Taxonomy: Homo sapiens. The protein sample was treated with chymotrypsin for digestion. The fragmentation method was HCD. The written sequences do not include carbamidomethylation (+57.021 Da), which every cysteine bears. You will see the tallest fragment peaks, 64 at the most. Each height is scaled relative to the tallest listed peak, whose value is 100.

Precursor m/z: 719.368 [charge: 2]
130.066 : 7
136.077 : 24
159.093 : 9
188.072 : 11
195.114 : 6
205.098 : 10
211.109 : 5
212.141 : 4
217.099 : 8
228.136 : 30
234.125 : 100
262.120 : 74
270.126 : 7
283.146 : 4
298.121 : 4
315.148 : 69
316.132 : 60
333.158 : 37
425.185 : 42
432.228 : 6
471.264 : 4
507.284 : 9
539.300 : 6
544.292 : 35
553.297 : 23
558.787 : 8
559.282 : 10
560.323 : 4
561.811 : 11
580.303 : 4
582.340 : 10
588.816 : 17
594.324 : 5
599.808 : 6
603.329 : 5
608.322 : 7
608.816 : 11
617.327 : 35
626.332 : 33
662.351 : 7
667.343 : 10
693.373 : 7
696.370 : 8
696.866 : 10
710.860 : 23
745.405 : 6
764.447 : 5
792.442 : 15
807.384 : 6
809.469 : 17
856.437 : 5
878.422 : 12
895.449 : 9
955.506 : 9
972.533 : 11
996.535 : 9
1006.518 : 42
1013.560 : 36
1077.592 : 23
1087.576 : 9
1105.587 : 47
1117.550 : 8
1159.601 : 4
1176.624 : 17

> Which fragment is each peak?
  205.098 y1 +W
  333.158 y2 +Q
  432.228 y3 +V
  560.323 y4 +K
  1013.560 y8
  507.284 y8++
  1176.624 y9 +Y
  588.816 y9++
  662.351 y10++ +F
  262.120 b2 +NF
  425.185 b3 +Y
  807.384 b6 +PRE
  878.422 b7 +A
  1006.518 b8 +K
  1105.587 b9 +V
  553.297 b9++
  617.327 b10++ +Q
  315.148 y2-H2O
  316.132 y2-NH3
  996.535 y8-NH3
  1159.601 y9-NH3
  580.303 y9-NH3++
  1087.576 b9-H2O
  544.292 b9-H2O++
  608.322 b10-H2O++
  608.816 b10-NH3++
  234.125 a2
  1077.592 a9
  710.860 p-NH3++
  228.136 internal-VQ
  582.340 internal-PREAK
  136.077 immonium Y
  159.093 immonium W

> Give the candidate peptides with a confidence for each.
NFYPREAKVQW, probability 0.99

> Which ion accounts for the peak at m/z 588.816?
The peak at m/z 588.816 is the ion y9++, which here means the last 9 residues (YPREAKVQW), charge 2+.